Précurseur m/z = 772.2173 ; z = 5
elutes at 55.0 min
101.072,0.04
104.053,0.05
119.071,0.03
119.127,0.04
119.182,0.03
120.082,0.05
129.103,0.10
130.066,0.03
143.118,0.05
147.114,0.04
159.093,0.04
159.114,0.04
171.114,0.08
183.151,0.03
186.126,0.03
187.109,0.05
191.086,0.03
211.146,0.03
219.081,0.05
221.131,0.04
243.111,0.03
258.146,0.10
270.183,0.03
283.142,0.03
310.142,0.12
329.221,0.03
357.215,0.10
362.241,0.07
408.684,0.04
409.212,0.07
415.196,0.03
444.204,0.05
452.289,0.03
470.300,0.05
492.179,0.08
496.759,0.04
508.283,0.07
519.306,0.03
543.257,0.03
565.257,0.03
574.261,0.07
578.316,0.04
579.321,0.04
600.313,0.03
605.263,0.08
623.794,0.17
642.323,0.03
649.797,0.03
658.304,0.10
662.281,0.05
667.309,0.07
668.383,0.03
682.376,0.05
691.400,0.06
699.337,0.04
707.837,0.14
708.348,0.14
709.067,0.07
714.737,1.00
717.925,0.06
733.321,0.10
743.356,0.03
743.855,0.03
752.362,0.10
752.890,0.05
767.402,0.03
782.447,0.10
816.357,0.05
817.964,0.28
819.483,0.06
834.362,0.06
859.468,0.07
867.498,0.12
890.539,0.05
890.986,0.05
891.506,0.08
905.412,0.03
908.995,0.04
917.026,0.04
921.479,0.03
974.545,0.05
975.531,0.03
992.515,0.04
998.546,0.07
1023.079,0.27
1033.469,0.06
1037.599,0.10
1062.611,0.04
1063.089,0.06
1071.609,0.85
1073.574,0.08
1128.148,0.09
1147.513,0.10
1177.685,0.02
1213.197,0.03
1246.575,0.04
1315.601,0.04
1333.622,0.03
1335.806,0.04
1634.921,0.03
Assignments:
* 147.114 = y1
* 362.241 = y3
* 578.316 = y5
* 691.400 = y6
* 819.483 = y7
* 890.539 = y8
* 1037.599 = y9
* 519.306 = y9++
* 668.383 = y12++
* 717.925 = y13++
* 782.447 = y14++
* 1634.921 = y15
* 817.964 = y15++
* 867.498 = y16++
* 917.026 = y17++
* 974.545 = y18++
* 1023.079 = y19++
* 682.376 = y19+++
* 1071.609 = y20++
* 714.737 = y20+++
* 1128.148 = y21++
* 1177.685 = y22++
* 1213.197 = y23++
* 219.081 = b2
* 492.179 = b5
* 605.263 = b6
* 662.281 = b7
* 733.321 = b8
* 834.362 = b9
* 905.412 = b10
* 1033.469 = b11
* 1147.513 = b12
* 1246.575 = b13
* 1333.622 = b14
* 129.103 = y1-H2O
* 1062.611 = y20-H2O++
* 1063.089 = y20-NH3++
* 816.357 = b9-H2O
* 1315.601 = b14-H2O
* 191.086 = a2
* 143.118 = int(LG-CO)
* 159.114 = int(VS-CO)
* 171.114 = int(LG)
* 183.151 = int(LP-CO)
* 187.109 = int(VS)
* 211.146 = int(LP)
* 243.111 = int(QN)
* 258.146 = int(SVA)
* 270.183 = int(VAV)
* 310.142 = int(PPD)
* 357.215 = int(VSVA)
* 409.212 = int(PPDV)
* 415.196 = int(TAQN)
* 508.283 = int(PPDVV)
* 579.321 = int(PPDVVA)
* 101.072 = immonium Q
* 104.053 = immonium M
* 120.082 = immonium F
Proposed peptide: MSSGELGATAQNVSVAVLPPDVVAEVNAIFAKLTDSKK - 99%
PTMs: none
Formula: C169H282N44O56S
Monoisotopic mass: 3856.0292 Da
Bond coverage: 30 of 37
From protein: Uncharacterized protein (C3Y92_17685, A0A4P6HQB5)
Protein positions: 67-104
Observed mass: 3856.050 Da
Order not shown by the fragments: M1-S2, S3-E5, N27-I29, T34-D35, S36-K37

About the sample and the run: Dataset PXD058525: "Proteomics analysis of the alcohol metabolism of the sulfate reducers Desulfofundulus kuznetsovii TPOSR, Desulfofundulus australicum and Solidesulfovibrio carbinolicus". Sample details: material: cells; genotype: wild type; treatment: electron donor: ethanol; dose: 20 mM; medium: sulfate basal medium with cobalt and vitamin B12; time: mid-exponential phase. The proteins had been digested by trypsin. Spectra were recorded on Orbitrap Exploris 480 using HCD fragmentation.